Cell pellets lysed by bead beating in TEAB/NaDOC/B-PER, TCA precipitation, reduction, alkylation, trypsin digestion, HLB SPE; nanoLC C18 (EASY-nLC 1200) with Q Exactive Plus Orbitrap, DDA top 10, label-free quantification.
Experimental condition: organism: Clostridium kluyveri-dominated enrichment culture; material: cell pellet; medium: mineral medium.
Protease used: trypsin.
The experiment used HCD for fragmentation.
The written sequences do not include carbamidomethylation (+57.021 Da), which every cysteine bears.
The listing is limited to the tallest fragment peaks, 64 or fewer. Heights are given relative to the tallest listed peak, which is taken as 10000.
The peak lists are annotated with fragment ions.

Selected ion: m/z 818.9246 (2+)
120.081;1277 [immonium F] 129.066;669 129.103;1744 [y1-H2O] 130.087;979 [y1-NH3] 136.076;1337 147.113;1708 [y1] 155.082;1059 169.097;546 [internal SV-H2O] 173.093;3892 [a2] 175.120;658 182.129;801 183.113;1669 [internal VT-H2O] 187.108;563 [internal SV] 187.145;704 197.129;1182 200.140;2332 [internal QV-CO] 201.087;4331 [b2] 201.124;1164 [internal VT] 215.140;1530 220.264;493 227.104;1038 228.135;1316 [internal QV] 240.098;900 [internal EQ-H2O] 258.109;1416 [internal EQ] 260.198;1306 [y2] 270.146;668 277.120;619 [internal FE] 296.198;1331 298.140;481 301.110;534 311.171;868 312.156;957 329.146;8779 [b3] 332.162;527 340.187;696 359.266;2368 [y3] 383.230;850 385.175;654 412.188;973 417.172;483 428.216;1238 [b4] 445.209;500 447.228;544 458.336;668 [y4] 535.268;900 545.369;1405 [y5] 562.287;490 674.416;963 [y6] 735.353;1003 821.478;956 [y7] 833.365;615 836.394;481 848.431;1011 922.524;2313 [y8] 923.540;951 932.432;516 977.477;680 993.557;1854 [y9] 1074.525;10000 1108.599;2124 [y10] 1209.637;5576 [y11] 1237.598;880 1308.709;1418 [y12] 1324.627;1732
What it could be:
- AEQVTDATFESVVLK (prob. 0.99)
Molecular formula: C72H117N17O26
Precursor mass error: -0.6 ppm
Share of listed intensity explained: 59%
Cleavages seen: 13 of 14
Measured neutral mass: 1635.835 Da
Likely co-fragmented peptide: LTVSYPEIAEMQTR (2+), giving y1 175.12, b2 215.14, y4 535.27, y7 848.43, y8 977.48, y9 1074.53, y10 1237.60, y11 1324.63